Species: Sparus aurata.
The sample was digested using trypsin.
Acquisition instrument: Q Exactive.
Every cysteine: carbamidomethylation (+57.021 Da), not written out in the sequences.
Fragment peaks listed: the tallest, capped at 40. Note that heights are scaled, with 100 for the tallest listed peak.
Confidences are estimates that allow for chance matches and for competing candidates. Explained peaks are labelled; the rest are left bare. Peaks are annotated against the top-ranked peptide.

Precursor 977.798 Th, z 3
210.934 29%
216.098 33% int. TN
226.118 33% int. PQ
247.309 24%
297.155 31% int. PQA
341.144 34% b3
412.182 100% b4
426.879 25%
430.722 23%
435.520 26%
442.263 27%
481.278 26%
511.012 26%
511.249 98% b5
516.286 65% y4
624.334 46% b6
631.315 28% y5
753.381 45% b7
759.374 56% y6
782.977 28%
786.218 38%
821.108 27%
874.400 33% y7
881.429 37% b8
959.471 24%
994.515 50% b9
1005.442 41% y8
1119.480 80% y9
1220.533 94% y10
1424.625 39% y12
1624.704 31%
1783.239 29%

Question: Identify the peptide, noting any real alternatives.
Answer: DPQAVIEQLTDSPLGFTNMDQDNLNR - 99%